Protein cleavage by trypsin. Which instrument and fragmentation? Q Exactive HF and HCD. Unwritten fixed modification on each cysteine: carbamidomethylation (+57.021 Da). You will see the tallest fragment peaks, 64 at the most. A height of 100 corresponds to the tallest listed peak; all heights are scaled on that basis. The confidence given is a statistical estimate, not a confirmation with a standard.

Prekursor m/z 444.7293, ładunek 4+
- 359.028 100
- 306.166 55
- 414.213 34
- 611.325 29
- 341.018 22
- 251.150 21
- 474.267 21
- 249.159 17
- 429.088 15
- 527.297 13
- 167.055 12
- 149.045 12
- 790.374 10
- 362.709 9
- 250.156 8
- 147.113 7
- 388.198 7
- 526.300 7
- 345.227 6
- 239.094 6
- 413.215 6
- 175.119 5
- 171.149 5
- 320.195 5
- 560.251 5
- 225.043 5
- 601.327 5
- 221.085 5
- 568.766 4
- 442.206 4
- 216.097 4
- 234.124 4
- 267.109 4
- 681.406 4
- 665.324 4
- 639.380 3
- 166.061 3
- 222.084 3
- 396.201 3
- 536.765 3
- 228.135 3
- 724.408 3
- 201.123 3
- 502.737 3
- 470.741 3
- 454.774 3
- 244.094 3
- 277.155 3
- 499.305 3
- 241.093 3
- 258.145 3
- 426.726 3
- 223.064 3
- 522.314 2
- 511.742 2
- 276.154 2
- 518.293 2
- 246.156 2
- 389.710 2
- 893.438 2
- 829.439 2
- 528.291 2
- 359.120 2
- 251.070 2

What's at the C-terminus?
Lysine, symbol K.

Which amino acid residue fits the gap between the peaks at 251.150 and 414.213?
The gap is 163.063, which matches tyrosine (Y), residue mass 163.063.

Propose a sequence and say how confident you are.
{"IHYLLNEDIM(ox)KNEK": "99%"}

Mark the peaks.
147.113  y(1)+
251.150  b(2)+
258.145  y(2)-H2O+
276.154  y(2)+
389.710  y(6)++
396.201  b(3)-H2O+
414.213  b(3)+
499.305  a(4)+
502.737  y(8)-H2O++
511.742  y(8)++
518.293  y(4)+
527.297  b(4)+
536.765  y(9)-CH4SO++
560.251  y(9)-NH3++
568.766  y(9)++
601.327  y(5)-CH4SO+
665.324  y(5)+
829.439  y(7)-CH4SO+
893.438  y(7)+

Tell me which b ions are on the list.
b2, b3 and b4.

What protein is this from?
Pregnancy zone protein (Pzp, Q61838), residues 477 to 490.

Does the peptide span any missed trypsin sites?
1 in total, after K11.

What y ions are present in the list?
y1, y2, y4, y5, y6, y7, y8 and y9.